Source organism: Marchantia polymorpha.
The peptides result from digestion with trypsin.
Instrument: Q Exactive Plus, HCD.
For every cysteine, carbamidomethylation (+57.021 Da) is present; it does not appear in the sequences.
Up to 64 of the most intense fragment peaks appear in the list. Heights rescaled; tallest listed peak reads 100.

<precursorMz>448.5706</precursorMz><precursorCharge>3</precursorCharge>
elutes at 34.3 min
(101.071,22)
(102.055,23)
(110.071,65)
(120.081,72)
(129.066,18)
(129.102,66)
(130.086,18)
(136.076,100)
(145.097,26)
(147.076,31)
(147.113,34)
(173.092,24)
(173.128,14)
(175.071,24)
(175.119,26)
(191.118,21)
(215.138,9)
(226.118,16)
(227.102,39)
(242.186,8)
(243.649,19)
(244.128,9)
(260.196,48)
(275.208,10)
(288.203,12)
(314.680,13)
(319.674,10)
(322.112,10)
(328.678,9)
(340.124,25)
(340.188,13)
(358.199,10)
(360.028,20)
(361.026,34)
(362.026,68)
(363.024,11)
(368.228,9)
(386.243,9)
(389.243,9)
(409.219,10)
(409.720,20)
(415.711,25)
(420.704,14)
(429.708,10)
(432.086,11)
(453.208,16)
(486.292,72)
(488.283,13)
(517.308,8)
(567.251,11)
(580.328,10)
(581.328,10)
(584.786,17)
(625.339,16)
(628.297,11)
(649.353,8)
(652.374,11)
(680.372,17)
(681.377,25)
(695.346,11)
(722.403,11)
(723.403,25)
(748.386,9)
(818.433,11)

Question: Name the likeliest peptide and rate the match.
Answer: DSHLNKYPELK
Probability correct: 99%

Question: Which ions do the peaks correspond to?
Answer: 136.076 (imm. Y); 486.292 (y4); 129.102 (y1-18); 110.071 (imm. H); 260.196 (y2); 147.113 (y1); 340.124 (b3); 175.071 (a2); 102.055 (imm. E); 243.649 (y4^2); 130.086 (y1-17); 453.208 (b4); 420.704 (b7-18^2); 340.188 (internal PEL); 695.346 (b6); 567.251 (b5); 429.708 (b7^2); 322.112 (b3-18); 389.243 (y3); 242.186 (y2-18); 649.353 (y5)

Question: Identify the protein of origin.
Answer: lycopene beta-cyclase (AXG93_517s1030, A0A176VI81), residues 293 to 303.

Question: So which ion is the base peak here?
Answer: The peak at m/z 136.076 is imm. Y: the immonium ion of tyrosine.

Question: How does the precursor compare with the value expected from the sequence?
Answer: The calculated m/z comes out at 448.5700, for an error of +1.4 ppm.

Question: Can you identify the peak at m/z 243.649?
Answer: Peak m/z 243.649 -> y4^2: the last 4 residues (PELK), charge 2+.